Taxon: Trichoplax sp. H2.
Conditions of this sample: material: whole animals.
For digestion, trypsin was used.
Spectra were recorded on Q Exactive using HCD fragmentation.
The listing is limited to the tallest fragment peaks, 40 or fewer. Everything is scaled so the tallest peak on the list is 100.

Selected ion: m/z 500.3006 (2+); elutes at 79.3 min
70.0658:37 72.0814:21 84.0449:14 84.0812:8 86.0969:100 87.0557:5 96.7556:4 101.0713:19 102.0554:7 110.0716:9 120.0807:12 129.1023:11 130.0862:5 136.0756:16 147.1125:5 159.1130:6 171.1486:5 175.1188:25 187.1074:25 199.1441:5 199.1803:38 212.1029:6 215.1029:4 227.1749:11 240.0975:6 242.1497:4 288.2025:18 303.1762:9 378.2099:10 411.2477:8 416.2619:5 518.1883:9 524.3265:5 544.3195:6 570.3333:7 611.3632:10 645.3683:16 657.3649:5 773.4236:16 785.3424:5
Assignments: 86.0969 (immonium L/I), 199.1803 (a2), 175.1188 (y1), 101.0713 (immonium Q), 645.3683 (y5), 773.4236 (y6), 84.0449 (immonium Q-NH3), 227.1749 (b2), 378.2099 (y6-H2O++), 303.1762 (y2), 544.3195 (y4), 416.2619 (y3), 242.1497 (internal LQ)
Top candidate: LLQTQIQR
Estimated confidence: almost certain, 99%
Could also be: none found
Modifications: none
Calculated monoisotopic mass: 998.5873 Da
Precursor error: -0.6 ppm
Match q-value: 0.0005
Protein: Uncharacterized protein (TRIADDRAFT_52412, B3RIB2)
Residues: 50-57
Observed mass: 998.587 Da
Order taken from the database: none